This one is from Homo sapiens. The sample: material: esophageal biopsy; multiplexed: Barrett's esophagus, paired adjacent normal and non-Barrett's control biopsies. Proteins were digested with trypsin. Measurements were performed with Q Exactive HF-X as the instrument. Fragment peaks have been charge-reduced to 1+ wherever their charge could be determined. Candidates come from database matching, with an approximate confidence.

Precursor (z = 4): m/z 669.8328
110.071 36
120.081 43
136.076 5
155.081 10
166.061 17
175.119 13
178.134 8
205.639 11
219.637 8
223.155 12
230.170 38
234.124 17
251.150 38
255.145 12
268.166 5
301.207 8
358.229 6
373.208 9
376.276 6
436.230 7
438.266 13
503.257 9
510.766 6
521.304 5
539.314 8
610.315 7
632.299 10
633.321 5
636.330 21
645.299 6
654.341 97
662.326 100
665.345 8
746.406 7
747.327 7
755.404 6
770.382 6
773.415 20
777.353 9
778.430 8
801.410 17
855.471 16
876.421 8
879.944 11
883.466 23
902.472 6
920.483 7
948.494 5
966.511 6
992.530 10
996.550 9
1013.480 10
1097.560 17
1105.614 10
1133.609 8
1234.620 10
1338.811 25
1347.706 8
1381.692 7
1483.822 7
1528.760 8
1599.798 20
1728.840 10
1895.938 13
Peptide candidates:
1) [TMT6plex]-AHTDFFEAFK[TMT6plex]NYDESGSPR (confidence 0.99)
Mods: a TMT 6/10/11-plex tag on the N-terminus and a TMT 6/10/11-plex tag on K10
Calculated monoisotopic mass: 2675.3022 Da
Precursor mass error: -0.0 ppm
Share of listed intensity explained: 44%
Protein's organism: Homo sapiens
Residues whose order the peaks leave open: K10-Y12, S15-P18
Interpreted peaks: b4 654.341, Imm-F 120.081, intact tag 230.170, Imm-H 110.071, b4-H2O 636.330, y12 1599.798, a5 773.415, b5 801.410, y1 175.119, b2 438.266, y2-NH3 255.145, y13 1728.840, y6 632.299, y5 503.257, y11 1528.760, b2^2+ 219.637, b1 301.207, b3 539.314, y10 1381.692, y7 747.327, Imm-Y 136.076, b3-H2O 521.304